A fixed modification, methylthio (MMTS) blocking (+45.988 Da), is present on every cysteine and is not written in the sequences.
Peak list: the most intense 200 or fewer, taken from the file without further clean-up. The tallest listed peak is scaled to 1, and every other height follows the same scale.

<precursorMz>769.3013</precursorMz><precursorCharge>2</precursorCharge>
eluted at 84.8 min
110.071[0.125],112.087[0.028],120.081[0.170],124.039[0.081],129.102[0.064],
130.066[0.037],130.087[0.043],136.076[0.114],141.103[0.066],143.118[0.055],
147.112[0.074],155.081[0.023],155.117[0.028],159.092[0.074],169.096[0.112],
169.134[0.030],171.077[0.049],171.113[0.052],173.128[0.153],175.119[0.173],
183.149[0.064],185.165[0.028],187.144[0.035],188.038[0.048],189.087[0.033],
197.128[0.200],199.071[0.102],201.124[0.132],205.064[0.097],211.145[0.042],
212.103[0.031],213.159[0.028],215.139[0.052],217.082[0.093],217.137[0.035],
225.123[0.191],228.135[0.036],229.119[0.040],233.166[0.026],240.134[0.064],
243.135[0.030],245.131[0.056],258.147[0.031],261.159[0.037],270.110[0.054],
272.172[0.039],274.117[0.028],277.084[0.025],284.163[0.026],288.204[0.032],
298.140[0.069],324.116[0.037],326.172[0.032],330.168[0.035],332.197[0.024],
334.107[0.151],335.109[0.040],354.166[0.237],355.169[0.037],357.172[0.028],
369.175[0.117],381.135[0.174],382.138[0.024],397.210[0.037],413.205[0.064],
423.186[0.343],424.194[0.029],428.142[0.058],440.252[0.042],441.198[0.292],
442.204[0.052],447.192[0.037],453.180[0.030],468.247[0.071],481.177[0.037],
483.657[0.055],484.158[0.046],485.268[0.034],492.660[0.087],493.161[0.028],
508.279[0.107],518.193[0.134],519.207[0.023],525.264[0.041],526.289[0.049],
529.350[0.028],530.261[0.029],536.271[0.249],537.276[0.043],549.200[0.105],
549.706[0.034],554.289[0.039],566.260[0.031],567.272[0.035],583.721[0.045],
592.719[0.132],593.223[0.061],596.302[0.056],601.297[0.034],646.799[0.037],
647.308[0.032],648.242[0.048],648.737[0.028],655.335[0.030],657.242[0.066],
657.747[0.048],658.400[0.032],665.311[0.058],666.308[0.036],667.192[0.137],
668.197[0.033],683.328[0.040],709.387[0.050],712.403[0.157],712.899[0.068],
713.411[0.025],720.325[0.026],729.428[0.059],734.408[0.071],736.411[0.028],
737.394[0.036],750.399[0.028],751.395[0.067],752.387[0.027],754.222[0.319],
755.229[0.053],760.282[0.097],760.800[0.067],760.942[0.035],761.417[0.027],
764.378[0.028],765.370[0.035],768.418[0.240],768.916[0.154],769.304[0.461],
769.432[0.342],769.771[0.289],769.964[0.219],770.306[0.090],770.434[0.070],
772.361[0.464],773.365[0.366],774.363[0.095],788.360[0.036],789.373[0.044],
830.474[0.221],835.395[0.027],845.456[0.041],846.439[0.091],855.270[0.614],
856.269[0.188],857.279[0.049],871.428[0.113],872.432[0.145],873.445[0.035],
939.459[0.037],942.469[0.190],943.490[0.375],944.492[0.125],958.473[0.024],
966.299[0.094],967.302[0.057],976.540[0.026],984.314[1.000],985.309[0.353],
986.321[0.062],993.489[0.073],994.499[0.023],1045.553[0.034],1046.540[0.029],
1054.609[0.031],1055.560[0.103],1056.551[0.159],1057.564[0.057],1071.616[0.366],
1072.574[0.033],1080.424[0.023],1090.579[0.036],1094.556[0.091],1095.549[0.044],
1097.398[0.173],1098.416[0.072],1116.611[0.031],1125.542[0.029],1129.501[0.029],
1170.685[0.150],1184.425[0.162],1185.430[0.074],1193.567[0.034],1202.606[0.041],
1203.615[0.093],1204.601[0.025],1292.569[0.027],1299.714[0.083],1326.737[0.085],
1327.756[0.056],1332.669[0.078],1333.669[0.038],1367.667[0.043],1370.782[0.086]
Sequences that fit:
* [Gln->pyro-Glu]-QIESIETSCHGCR (very strong, 99%)
Modified residues: cyclisation to pyroglutamate on the N-terminus | Formula: C59H96N18O22S4 | Calculated monoisotopic mass: 1536.5829 Da | Matched intensity: 40%
Fragment matches: y8 984.314; y7 855.270; y8 isotope 985.309; b4-H2O 423.186; y6 754.222; b4 441.198; b5-H2O 536.271; b3 354.166; a2 197.128; b2 225.123; y7 isotope 856.269; y3 381.135; y1 175.119; y9 1097.398; y10 1184.425; internal SI-CO 173.128; y5 667.192; y4 518.193; y10++ 592.719; internal SI 201.124; imm H 110.071; y9++ 549.200; internal ES-H2O 199.071; y8-H2O 966.299; internal ES 217.082; y8++ 492.660; y10 isotope 1185.430; y11++ 657.242; a4 413.205; y10++ isotope 593.223; y7++ 428.142; b6-H2O 665.311; y8-H2O isotope 967.302; y8-H2O++ 483.657; y6 isotope 755.229; internal IE-CO 215.139; b4 isotope 442.204; y7 2nd isotope 857.279; internal TS-H2O 171.077; y11++ isotope 657.747; y11-H2O++ 648.242; y8-H2O++ isotope 484.158; b5-H2O isotope 537.276; b6 683.328; b3 isotope 355.169; y2 324.116; internal IES 330.168; y9++ isotope 549.706; y5 isotope 668.197; internal TS 189.087; a3 326.172; internal IE 243.135; b4-H2O isotope 424.194; imm R-NH3 112.087; y8++ isotope 493.161; y3 isotope 382.138
Likely interfering peptide: GM[Oxidation]EFLAVPSSYYR, charge 2, m/z 768.36; its peaks: b2 205.064; b3 334.107; b4 481.177; y6 772.361; y7 871.428; y8 942.469

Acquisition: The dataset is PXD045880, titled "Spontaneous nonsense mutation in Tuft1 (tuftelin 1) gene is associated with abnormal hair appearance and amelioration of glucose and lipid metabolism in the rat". Species: Rattus norvegicus. The sample: strain: BXH6 recombinant inbred; material: liver; genotype: wild type. The enzyme used for digestion was trypsin. The measurements used Orbitrap Exploris 480 as the mass spectrometer and HCD for fragmentation.